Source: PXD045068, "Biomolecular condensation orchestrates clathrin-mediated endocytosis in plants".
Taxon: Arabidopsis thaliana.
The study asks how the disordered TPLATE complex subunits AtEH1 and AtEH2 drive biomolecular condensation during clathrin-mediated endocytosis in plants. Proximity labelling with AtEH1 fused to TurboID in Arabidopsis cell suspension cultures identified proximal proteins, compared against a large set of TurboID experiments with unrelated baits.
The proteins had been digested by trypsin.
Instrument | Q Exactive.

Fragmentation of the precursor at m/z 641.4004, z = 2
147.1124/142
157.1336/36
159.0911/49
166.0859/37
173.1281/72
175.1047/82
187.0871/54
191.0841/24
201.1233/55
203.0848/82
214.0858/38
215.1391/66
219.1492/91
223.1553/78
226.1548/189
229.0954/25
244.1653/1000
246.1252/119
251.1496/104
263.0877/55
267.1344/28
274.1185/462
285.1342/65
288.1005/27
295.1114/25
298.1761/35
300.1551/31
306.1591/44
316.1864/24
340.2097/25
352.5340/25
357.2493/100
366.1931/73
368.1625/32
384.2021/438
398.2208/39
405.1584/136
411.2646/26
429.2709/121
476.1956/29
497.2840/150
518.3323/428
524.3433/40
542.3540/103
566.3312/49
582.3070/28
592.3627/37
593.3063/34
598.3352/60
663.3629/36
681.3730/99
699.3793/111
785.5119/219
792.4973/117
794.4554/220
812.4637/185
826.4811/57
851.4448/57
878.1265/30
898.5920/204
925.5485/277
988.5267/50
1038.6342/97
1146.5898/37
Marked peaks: 147.1124 -> y(1) +K, 244.1653 -> y(2) +P, 357.2493 -> y(3) +I, 785.5119 -> y(7), 898.5920 -> y(8) +I, 518.3323 -> y(9)++ +H, 384.2021 -> b(3) +VFH, 497.2840 -> b(4) +I, 598.3352 -> b(5) +T, 699.3793 -> b(6) +T, 812.4637 -> b(7) +L, 925.5485 -> b(8) +I, 1038.6342 -> b(9) +I, 226.1548 -> y(2)-H2O, 366.1931 -> b(3)-H2O, 681.3730 -> b(6)-H2O, 794.4554 -> b(7)-H2O, 219.1492 -> a(2), 215.1391 -> int IT, 223.1553 -> int HI-CO, 251.1496 -> int HI, 285.1342 -> int FH, 298.1761 -> int ITT-H2O, 316.1864 -> int ITT, 398.2208 -> int FHI, 429.2709 -> int ITTL
Candidates, best first:
1. VFHITTLIIPK | very high
PTMs: none; Formula: C63H104N14O14; Share of listed intensity explained: 67%; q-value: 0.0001; Stretches of unproven order: V1-F2